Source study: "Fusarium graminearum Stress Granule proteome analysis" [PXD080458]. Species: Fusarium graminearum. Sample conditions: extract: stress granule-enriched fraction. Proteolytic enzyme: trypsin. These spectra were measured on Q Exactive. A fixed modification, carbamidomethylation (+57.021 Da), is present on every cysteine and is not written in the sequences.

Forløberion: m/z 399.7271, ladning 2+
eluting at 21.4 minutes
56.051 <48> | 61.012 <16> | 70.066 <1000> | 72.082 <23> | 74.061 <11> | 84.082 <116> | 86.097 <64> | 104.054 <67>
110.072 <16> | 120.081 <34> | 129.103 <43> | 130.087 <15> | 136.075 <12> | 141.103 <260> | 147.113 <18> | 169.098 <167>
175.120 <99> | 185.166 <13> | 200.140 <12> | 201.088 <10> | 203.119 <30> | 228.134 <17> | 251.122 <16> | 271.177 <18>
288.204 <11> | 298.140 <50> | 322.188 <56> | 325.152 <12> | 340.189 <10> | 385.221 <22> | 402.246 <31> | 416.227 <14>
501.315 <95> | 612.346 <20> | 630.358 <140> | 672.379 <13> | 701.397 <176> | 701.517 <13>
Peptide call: PAEVNLR (confidence 99%)
Elemental formula: C34H59N11O11; Theoretical neutral mass: 797.4396 Da; Mass error: +0.1 ppm; Share of listed intensity explained: 79%; Backbone bonds with an ion: 6 of 6; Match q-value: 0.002; Taxon: Gibberella zeae
Matched peaks:
ion	m/z
imm P	70.066
imm V	72.082
imm L/I	86.097
a2	141.103
b2	169.098
y1	175.120
internal-NL-CO	200.140
internal-AE	201.088
internal-NL	228.134
y2-NH3	271.177
y2	288.204
b3	298.140
y3-NH3	385.221
y3	402.246
y4	501.315
y5-H2O	612.346
y5	630.358
y6	701.397